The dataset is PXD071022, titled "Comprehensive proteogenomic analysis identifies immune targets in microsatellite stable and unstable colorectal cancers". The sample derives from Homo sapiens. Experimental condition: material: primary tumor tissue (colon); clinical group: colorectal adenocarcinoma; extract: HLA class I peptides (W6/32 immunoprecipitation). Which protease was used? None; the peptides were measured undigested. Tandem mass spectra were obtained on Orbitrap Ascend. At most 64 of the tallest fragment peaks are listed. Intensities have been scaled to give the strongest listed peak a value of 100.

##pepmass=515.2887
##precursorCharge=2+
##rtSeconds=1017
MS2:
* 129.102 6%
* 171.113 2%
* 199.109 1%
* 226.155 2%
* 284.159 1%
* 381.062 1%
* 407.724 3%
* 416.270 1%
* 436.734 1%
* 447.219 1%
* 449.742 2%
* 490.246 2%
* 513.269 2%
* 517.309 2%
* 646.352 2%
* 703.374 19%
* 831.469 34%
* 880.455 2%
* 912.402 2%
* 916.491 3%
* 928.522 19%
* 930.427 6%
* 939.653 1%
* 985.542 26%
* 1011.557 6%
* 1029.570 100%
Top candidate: TPKGETRQL (firm, 99%)
Mods: none | Calculated mass: 1028.5615 Da | Error: +1.3 ppm | Bond coverage: 6 of 8 | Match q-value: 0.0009 | Species: Homo sapiens | Neutral mass: 1028.563 Da | Residues whose order the peaks leave open: T6-Q8
Peak labels: 171.113 = a2; 199.109 = b2; 407.724 = y7-NH3^2; 449.742 = b8^2; 513.269 = b5; 517.309 = y4; 646.352 = y5; 703.374 = y6; 831.469 = y7; 928.522 = y8; 1029.570 = precursor